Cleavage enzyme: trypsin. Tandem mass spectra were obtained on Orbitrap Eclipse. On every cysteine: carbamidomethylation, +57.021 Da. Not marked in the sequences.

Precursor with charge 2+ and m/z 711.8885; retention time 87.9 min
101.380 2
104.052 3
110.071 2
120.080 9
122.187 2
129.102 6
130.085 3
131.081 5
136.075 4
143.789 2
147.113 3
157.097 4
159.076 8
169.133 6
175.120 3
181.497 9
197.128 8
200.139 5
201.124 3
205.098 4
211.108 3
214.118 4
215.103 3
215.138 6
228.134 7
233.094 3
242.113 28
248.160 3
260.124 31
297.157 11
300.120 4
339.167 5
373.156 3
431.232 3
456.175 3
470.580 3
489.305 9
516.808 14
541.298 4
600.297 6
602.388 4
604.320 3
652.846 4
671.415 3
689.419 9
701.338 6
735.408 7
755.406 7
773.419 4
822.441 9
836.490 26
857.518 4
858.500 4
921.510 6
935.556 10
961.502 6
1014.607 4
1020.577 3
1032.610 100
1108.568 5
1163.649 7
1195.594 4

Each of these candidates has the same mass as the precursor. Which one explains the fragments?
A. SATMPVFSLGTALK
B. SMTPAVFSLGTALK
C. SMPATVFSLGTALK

A. Ion matches (b and y): 11 for A, 6 for B and 6 for C.

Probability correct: 99%
Identified fragments: y1 147.113, y5 489.305, y6 602.388, y7 689.419, y8 836.490, y9 935.556, y10 1032.610, y10²⁺ 516.808, y11 1163.649, b2 159.076, b3 260.124, y1-H2O 129.102, y1-NH3 130.085, y7-H2O 671.415, y10-H2O 1014.607, b3-H2O 242.113, b4-H2O 373.156, a2 131.081, PV-CO internal 169.133, PV internal 197.128, SL internal 201.124, TM internal 233.094, PVFS internal 431.232, imm(M) 104.052, imm(F) 120.080